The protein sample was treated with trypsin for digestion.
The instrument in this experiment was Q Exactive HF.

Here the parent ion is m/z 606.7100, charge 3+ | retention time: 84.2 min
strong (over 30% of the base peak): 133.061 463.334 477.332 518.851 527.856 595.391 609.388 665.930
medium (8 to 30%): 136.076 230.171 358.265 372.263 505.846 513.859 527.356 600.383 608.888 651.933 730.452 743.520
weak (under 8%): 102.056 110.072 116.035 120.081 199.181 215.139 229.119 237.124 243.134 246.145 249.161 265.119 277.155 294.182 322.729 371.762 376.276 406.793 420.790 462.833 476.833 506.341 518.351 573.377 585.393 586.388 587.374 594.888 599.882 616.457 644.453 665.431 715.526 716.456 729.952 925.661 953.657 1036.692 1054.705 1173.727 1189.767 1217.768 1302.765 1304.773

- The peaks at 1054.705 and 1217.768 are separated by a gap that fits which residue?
  Peak-to-peak difference 163.063; matches tyrosine (Y), residue mass 163.063.

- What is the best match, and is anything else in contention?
  * [TMT6plex]-GK[TMT6plex]VPITYLELLN	0.99

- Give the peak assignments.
  133.061: y1+ | 246.145: y2+ | 644.453: b2+ | 322.729: b2++ | 743.520: b3+ | 372.263: b3++ | 420.790: b4++ | 953.657: b5+ | 477.332: b5++ | 1054.705: b6+ | 527.856: b6++ | 1217.768: b7+ | 609.388: b7++ | 665.930: b8++ | 730.452: b9++ | 116.035: y1-NH3+ | 229.119: y2-NH3+ | 1036.692: b6-H2O+ | 518.851: b6-H2O++ | 600.383: b7-H2O++ | 616.457: a2+ | 715.526: a3+ | 925.661: a5+ | 1189.767: a7+ | 215.139: IT internal | 237.124: TY-CO internal | 243.134: LE internal | 249.161: YL-CO internal | 265.119: TY internal | 277.155: YL internal | 102.056: imm E | 136.076: imm Y | 230.171: tag ion

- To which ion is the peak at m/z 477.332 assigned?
  The m/z 477.332 peak is b5++, meaning the first 5 residues (GKVPI), charge 2+.

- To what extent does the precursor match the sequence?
  A theoretical m/z of 606.7095 puts the error at +0.7 ppm.

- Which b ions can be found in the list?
  b2, b3, b4, b5, b6, b7, b8 and b9.